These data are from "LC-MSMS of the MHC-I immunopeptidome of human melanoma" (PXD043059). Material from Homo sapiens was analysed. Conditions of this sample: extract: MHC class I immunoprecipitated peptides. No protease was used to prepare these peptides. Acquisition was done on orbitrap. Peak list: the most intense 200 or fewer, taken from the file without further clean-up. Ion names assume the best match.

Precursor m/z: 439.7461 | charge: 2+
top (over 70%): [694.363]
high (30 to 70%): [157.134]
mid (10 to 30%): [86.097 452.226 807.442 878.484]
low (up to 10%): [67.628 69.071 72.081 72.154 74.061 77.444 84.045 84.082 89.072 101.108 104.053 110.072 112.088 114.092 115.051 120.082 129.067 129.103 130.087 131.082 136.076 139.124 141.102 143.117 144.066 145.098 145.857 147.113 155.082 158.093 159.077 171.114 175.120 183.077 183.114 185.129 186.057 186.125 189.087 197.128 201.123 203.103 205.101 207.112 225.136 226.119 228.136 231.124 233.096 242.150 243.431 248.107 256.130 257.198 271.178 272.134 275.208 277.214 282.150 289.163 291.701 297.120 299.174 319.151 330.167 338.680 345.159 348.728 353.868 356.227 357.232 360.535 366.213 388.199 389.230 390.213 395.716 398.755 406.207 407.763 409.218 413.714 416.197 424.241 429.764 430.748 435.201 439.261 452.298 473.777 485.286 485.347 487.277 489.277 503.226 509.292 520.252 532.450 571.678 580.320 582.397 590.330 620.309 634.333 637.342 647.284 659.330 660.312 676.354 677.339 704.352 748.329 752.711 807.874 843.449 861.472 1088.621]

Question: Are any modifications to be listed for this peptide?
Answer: No, there is none to report.

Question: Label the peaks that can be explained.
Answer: 175.120: y1; 289.163: y2; 452.226: y3; 580.320: y4; 637.342: y5; 694.363: y6; 807.442: y7; 185.129: b2; 242.150: b3; 299.174: b4; 590.330: b6; 158.093: y1-17; 272.134: y2-17; 435.201: y3-17; 282.150: y4-17^2+; 677.339: y6-17; 395.716: y7-17^2+; 157.134: a2; 271.178: a4; 878.484: precursor; 115.051: GG internal; 143.117: IG-28 internal; 171.114: IG internal; 186.125: GK internal; 228.136: IGG internal; 356.227: IGGK internal; 406.207: KYN internal; 84.082: immonium K-17; 86.097: immonium L/I; 101.108: immonium K; 112.088: immonium R-17; 136.076: immonium Y; 357.232: IGGK internal isotope

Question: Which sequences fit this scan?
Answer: AIGGKYNR
Confidence in the match: almost certain
Runners-up: nothing close

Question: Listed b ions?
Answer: b2, b3, b4 and b6.

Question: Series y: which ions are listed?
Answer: y1, y2, y3, y4, y5, y6 and y7.

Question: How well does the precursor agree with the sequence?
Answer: Calculated m/z: 439.7458; error: +0.7 ppm.

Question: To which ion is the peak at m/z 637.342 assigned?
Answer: m/z 637.342, ion y5, the last 5 residues (GKYNR), charge 1+.